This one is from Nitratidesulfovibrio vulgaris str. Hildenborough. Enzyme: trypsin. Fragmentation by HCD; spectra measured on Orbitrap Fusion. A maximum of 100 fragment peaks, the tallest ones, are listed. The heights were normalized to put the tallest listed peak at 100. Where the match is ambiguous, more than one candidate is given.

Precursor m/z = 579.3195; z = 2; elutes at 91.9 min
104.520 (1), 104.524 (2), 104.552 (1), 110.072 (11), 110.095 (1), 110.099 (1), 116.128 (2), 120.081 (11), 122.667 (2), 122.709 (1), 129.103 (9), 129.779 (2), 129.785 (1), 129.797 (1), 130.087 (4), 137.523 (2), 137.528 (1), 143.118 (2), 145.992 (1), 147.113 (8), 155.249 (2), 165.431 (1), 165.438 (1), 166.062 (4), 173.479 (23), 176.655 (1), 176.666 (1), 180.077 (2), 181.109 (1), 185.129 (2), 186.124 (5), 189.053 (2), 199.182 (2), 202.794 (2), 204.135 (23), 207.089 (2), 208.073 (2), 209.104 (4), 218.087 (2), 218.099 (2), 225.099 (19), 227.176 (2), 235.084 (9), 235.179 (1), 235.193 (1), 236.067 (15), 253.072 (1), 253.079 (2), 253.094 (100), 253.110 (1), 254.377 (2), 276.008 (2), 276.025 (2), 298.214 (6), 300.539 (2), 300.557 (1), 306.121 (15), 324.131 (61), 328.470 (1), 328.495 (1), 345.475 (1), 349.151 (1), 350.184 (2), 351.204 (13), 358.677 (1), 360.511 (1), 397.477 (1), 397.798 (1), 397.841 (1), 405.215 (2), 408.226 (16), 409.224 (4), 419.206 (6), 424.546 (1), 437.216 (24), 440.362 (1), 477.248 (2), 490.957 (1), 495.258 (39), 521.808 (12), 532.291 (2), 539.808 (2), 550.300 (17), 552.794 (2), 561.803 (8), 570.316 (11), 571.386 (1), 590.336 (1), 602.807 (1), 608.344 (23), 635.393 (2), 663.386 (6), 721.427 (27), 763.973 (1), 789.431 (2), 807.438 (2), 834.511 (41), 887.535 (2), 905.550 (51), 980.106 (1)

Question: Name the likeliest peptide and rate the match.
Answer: DHALLISGFGK, probability 0.99

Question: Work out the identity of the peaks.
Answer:
m/z 253.09: b2
m/z 324.13: b3
m/z 905.55: y9
m/z 834.51: y8
m/z 495.26: y5
m/z 721.43: y7
m/z 437.22: b4
m/z 608.34: y6
m/z 204.14: y2
m/z 225.10: a2
m/z 550.30: b5
m/z 408.23: y4
m/z 306.12: b3-H2O
m/z 351.20: y3
m/z 521.81: y10++
m/z 570.32: precursor-H2O++
m/z 110.07: H immonium
m/z 120.08: F immonium
m/z 235.08: b2-H2O
m/z 129.10: y1-H2O
m/z 147.11: y1
m/z 419.21: b4-H2O
m/z 663.39: b6
m/z 298.21: ALL internal
m/z 186.12: y2-H2O
m/z 130.09: y1-NH3
m/z 209.10: HA internal
m/z 409.22: a4
m/z 532.29: b5-H2O
m/z 807.44: b8
m/z 405.22: ISGF internal
m/z 199.18: LL-CO internal
m/z 477.25: y5-H2O
m/z 227.18: LL internal
m/z 789.43: b8-H2O
m/z 185.13: AL internal
m/z 887.54: y9-H2O
m/z 635.39: a6
m/z 590.34: y6-H2O
m/z 181.11: HA-CO internal
m/z 349.15: SGFG internal

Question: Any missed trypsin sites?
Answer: Zero.

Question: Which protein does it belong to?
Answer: Integration host factor subunit alpha (hup-1, Q72F19), residues 43 to 53.

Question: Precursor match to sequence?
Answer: Using the theoretical m/z of 579.3193, one obtains an error of +0.3 ppm.

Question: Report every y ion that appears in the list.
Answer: y1, y2, y3, y4, y5, y6, y7, y8, y9 and y10.